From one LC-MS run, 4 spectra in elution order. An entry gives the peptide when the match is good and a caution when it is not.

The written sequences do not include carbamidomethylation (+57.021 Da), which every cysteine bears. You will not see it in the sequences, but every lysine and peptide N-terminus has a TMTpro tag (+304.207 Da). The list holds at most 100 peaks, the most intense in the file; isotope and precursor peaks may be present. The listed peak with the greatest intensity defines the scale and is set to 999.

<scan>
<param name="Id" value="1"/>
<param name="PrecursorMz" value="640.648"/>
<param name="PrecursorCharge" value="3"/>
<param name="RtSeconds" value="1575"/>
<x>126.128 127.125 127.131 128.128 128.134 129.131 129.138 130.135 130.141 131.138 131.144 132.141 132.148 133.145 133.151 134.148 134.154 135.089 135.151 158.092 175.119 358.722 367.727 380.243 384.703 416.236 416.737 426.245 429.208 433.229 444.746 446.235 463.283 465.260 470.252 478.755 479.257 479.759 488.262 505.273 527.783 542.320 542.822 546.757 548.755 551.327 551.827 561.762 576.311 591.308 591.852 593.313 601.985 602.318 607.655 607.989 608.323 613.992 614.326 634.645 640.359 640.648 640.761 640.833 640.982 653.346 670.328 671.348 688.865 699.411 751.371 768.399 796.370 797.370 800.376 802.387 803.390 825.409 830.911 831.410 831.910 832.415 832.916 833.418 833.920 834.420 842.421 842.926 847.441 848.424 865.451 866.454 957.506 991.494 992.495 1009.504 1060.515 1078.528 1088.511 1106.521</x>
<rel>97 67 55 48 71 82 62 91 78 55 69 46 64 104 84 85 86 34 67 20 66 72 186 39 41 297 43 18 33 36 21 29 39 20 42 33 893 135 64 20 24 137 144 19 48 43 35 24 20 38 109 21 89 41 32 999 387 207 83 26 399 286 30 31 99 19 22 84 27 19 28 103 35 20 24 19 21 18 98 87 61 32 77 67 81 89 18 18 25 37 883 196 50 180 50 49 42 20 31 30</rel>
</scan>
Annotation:
175.119  y1 +R
446.235  y4 +PSS
671.348  y7 +PGA
768.399  y8 +P
384.703  y8 2+
865.451  y9 +P
433.229  y9 2+
463.283  b2 +GT
358.722  b4 2+ +PR
416.236  b5 2+ +N(+0.98)
444.746  b6 2+ +G
158.092  y1-NH3
429.208  y4-NH3
751.371  y8-NH3
847.441  y9-H2O
848.424  y9-NH3
991.494  y11-H3PO4
1106.521  y12-H3PO4
542.320  b3-H2O
699.411  b4-NH3
957.506  b7-H3PO4
479.257  b7-H3PO4 2+
527.783  b8-H3PO4 2+
576.311  b9-H3PO4 2+
688.865  b12-H3PO4 2+
607.989  prec-H3PO4 3+
634.645  prec-H2O 3+
640.648  prec 3+
126.128  tag reporter
127.125  tag reporter
127.131  tag reporter
128.128  tag reporter
128.134  tag reporter
129.131  tag reporter
129.138  tag reporter
130.135  tag reporter
130.141  tag reporter
131.138  tag reporter
131.144  tag reporter
132.141  tag reporter
132.148  tag reporter
133.145  tag reporter
133.151  tag reporter
134.148  tag reporter
134.154  tag reporter
135.151  tag reporter
416.737  b5 2+ iso1
479.759  b7-H3PO4 2+ iso1
608.323  prec-H3PO4 3+ iso1
640.982  prec 3+ iso1
866.454  y9 iso1
992.495  y11-H3PO4 iso1
Possible peptides: {"GTPRN(+0.98)GS(+79.97)PPPGAPSSR": "fairly confident"}

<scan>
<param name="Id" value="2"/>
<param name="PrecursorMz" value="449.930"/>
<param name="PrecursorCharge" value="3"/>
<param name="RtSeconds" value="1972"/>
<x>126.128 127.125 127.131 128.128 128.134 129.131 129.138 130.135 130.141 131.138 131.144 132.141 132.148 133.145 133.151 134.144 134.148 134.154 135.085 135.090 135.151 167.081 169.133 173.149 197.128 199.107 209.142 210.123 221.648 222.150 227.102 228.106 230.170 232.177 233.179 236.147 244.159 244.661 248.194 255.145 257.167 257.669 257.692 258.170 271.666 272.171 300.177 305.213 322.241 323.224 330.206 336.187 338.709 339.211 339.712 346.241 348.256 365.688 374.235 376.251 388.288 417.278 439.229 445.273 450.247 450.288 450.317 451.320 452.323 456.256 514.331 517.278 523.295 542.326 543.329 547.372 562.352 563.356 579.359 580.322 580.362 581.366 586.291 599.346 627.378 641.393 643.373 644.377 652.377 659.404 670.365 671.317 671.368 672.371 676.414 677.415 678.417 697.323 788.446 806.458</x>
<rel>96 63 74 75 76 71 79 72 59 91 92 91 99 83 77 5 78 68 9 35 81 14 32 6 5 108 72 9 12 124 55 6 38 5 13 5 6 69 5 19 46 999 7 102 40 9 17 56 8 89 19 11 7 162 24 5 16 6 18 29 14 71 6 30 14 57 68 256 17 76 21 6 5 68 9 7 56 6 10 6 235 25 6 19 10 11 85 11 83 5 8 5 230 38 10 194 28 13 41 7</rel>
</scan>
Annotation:
580.362  y2 +EK
677.415  y3 +P
339.211  y3 2+
806.458  y4 +E
376.251  b1 +A
445.273  b2 +S(-18.01)
542.326  b3 +P
671.368  b4 +E
562.352  y2-H2O
659.404  y3-H2O
330.206  y3-H2O 2+
788.446  y4-H2O
348.256  a1
417.278  a2
514.331  a3
643.373  a4
305.213  tag ion
126.128  tag reporter
127.125  tag reporter
127.131  tag reporter
128.128  tag reporter
128.134  tag reporter
129.131  tag reporter
129.138  tag reporter
130.135  tag reporter
130.141  tag reporter
131.138  tag reporter
131.144  tag reporter
132.141  tag reporter
132.148  tag reporter
133.145  tag reporter
133.151  tag reporter
134.144  tag reporter
134.148  tag reporter
134.154  tag reporter
135.151  tag reporter
339.712  y3 2+ iso1
543.329  b3 iso1
563.356  y2-H2O iso1
581.366  y2 iso1
644.377  a4 iso1
672.371  b4 iso1
678.417  y3 iso1
Possible peptides: {"AS(-18.01)PEPEK": "fairly confident"}
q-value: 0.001

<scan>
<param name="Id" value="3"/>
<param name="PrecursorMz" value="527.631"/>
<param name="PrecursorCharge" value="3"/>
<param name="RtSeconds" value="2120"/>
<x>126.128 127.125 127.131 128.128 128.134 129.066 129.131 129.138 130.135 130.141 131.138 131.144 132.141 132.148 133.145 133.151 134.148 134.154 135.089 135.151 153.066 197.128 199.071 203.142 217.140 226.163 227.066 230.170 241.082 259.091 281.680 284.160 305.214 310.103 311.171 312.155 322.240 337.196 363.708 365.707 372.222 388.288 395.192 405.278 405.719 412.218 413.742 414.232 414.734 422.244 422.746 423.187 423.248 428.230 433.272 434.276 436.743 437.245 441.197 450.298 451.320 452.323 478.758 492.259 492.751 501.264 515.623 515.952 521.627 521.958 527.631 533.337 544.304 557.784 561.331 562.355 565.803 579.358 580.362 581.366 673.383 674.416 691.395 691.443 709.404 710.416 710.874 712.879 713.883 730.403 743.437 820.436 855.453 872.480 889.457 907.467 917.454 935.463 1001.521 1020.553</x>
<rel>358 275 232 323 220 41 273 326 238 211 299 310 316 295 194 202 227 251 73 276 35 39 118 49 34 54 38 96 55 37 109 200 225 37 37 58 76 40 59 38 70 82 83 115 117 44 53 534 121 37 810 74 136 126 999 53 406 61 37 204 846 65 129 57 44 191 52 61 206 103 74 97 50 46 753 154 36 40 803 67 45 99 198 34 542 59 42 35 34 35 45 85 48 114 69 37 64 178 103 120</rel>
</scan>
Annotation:
451.320  y1 +K
226.163  y1 2+
580.362  y2 +E
709.404  y3 +E
907.467  y5 +S(-18.01)E
1020.553  y6 +L
433.272  b1 +Q
561.331  b2 +Q
674.416  b3 +L
743.437  b4 +S(-18.01)
872.480  b5 +E
1001.521  b6 +E
562.355  y2-H2O
281.680  y2-H2O 2+
691.395  y3-H2O
820.436  y4-H2O
889.457  y5-H2O
565.803  y7-H2O 2+
544.304  b2-NH3
855.453  b5-NH3
405.278  a1
533.337  a2
521.627  prec-H2O 3+
527.631  prec 3+
199.071  int. S(-18.01)E
241.082  int. EE-H2O
259.091  int. EE
311.171  int. QLS(-18.01)
312.155  int. LS(-18.01)E
441.197  int. LS(-18.01)EE
305.214  tag ion
126.128  tag reporter
127.125  tag reporter
127.131  tag reporter
128.128  tag reporter
128.134  tag reporter
129.131  tag reporter
129.138  tag reporter
130.135  tag reporter
130.141  tag reporter
131.138  tag reporter
131.144  tag reporter
132.141  tag reporter
132.148  tag reporter
133.145  tag reporter
133.151  tag reporter
134.148  tag reporter
134.154  tag reporter
135.151  tag reporter
434.276  b1 iso1
452.323  y1 iso1
521.958  prec-H2O 3+ iso1
581.366  y2 iso1
Possible peptides: {"QQLS(-18.01)EEEK": "fairly confident"}
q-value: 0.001

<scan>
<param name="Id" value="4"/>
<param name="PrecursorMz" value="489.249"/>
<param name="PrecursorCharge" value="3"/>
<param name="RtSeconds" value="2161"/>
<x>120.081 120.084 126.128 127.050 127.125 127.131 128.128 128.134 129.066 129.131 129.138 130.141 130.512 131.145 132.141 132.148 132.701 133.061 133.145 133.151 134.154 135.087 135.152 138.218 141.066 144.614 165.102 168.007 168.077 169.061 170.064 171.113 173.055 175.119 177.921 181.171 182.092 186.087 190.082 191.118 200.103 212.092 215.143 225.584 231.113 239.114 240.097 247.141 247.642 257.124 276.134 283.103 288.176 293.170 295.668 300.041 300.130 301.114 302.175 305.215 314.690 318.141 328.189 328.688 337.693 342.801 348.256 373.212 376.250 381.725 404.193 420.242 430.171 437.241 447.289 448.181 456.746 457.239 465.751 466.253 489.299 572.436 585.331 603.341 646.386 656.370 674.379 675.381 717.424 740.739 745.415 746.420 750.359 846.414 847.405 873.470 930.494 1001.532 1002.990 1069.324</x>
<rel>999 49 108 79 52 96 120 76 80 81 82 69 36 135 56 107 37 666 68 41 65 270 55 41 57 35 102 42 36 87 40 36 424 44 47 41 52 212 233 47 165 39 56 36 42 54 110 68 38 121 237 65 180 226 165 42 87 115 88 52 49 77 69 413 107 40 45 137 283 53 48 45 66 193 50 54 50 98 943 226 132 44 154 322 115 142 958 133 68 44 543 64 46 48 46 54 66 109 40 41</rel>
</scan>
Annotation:
190.082  y2 +GN
318.141  y3 +Q
376.250  b1 +A
447.289  b2 +A
603.341  b4 +S(-18.01)S
674.379  b5 +A
745.415  b6 +A
873.470  b7 +Q
930.494  b8 +G
1001.532  b9 +A
173.055  y2-NH3
300.130  y3-H2O
301.114  y3-NH3
448.181  y4-NH3
585.331  b4-H2O
656.370  b5-H2O
348.256  a1
646.386  a5
717.424  a6
129.066  int. GA
141.066  int. AS(-18.01)
186.087  int. QG
200.103  int. AQ
257.124  int. AQG
276.134  int. FQ
404.193  int. QGAF
120.081  Imm-F
305.215  tag ion
126.128  tag reporter
127.125  tag reporter
127.131  tag reporter
128.128  tag reporter
128.134  tag reporter
129.131  tag reporter
129.138  tag reporter
130.141  tag reporter
131.145  tag reporter
132.141  tag reporter
132.148  tag reporter
133.145  tag reporter
133.151  tag reporter
134.154  tag reporter
135.152  tag reporter
675.381  b5 iso1
746.420  b6 iso1
Possible peptides: {"AAS(-18.01)SAAQGAFQGN": "tentative", "AASS(-18.01)AAQGAFQGN": "tentative"}

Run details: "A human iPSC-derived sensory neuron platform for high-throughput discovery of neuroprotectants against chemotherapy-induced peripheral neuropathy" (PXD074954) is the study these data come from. Origin (species): Homo sapiens. The study builds a human iPSC-derived sensory neuron model of paclitaxel-induced axon degeneration and screens kinase inhibitors for neuroprotection, identifying STE20 kinases (MAP4K4, MINK1, TNIK) as targets. This dataset holds the 24 high-pH reversed-phase fractions of one TMTpro 18plex phosphoproteome multiplex, in which the compared conditions are mixed within each run. Recorded for this sample: run type: fraction series; extract: Fe-NTA phosphopeptide enrichment; fraction: 9. Digest: trypsin. Precursors were fragmented using HCD; instrument: Orbitrap Ascend.